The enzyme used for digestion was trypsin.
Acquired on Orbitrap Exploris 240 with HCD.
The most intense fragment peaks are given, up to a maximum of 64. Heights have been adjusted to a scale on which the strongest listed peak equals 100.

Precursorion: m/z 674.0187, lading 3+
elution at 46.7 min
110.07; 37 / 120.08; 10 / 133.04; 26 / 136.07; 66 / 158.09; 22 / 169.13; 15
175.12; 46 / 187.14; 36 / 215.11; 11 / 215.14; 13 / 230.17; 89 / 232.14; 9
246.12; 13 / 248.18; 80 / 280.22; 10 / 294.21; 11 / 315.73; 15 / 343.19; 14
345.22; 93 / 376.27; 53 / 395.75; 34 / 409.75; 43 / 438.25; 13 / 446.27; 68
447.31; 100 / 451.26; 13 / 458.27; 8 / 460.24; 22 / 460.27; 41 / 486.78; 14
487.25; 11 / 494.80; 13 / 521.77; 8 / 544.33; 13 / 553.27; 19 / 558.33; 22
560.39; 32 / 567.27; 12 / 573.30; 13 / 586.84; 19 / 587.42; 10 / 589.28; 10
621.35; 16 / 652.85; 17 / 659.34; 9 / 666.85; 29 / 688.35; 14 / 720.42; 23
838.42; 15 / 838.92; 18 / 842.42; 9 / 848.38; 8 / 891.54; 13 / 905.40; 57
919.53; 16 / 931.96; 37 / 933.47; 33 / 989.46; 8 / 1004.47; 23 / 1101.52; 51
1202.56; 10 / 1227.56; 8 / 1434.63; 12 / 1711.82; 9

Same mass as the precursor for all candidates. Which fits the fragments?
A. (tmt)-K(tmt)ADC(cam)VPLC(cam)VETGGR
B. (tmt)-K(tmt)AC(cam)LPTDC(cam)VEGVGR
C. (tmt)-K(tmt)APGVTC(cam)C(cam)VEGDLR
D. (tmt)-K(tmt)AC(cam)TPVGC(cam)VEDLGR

The peptide is (tmt)-K(tmt)AC(cam)TPVGC(cam)VEDLGR (D).

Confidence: secure
Peak assignments: 175.12 [y1], 232.14 [y2], 345.22 [y3], 460.24 [y4], 589.28 [y5], 688.35 [y6], 848.38 [y7], 905.40 [y8], 1004.47 [y9], 1101.52 [y10], 1202.56 [y11], 587.42 [b1], 294.21 [b1++], 409.75 [b3++], 919.53 [b4], 460.27 [b4++], 558.33 [b6++], 586.84 [b7++], 666.85 [b8++], 838.42 [b11++], 158.09 [y1-NH3], 215.11 [y2-NH3], 451.26 [b4-H2O++], 891.54 [a4], 133.04 [imm(C(cam))], 230.17 [cleaved tag], 838.92 [b11++ iso1]